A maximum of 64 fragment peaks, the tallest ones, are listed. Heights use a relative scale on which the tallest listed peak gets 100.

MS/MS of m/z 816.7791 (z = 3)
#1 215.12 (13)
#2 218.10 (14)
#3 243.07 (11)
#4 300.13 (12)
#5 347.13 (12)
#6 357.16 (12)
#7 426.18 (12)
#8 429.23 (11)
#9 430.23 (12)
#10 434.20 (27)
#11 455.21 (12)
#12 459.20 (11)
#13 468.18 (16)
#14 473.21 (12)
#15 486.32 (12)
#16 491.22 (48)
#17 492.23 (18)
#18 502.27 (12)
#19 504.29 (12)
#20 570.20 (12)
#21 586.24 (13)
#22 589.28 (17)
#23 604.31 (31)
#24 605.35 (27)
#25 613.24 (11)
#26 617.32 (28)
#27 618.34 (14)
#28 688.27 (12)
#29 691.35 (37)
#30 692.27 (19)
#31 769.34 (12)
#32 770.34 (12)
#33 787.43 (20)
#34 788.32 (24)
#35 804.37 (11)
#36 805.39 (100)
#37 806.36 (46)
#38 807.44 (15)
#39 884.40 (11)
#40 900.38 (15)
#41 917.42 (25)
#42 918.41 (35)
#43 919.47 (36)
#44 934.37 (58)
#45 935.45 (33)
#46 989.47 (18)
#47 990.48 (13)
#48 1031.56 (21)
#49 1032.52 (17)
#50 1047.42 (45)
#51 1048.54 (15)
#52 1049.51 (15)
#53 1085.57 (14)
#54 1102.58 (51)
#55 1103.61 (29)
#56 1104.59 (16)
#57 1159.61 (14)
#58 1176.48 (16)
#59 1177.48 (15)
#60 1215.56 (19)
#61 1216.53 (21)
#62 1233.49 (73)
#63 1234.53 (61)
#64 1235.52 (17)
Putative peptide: DKFLLSTLLAIGELENSLGSEAK - high
Elemental formula: C109H182N26O37; Calculated monoisotopic mass: 2447.3159 Da; Mass error: -0.2 ppm; From protein: Uncharacterized protein (Tery_2468, Q111Z6); Taxon: Trichodesmium erythraeum; Measured neutral mass: 2447.315 Da
Annotation: y2 (218.10); y3 (347.13); y4 (434.20); y5 (491.22); y6 (604.31); y7 (691.35); y9 (934.37); y10 (1047.42); y11 (1176.48); y12 (1233.49); b4 (504.29); b8 (918.41); b9 (1031.56); b10 (1102.58); y5-H2O (473.21); y6-H2O (586.24); y12-NH3 (1216.53); b8-H2O (900.38); b10-NH3 (1085.57); a5 or y11²⁺ (589.28); b5 or y12²⁺ (617.32); b7-H2O or y8-H2O (787.43); b7-NH3 or y8-NH3 (788.32); y8 or b7 (805.39); y12-H2O or b11 (1215.56); y5 13C (492.23); y7 13C (692.27); y9 13C (935.45); b9 13C (1032.52); y10 13C (1048.54); b10 13C (1103.61); y12 13C (1234.53)

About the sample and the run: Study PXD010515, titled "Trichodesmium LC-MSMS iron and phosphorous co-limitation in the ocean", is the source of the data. Organism(s): Trichodesmium erythraeum IMS101. Sample details: strain: IMS101. Proteolytic enzyme: trypsin. The measurements were made on Orbitrap Fusion. MS2 resolution: low (0.5 m/z tolerance).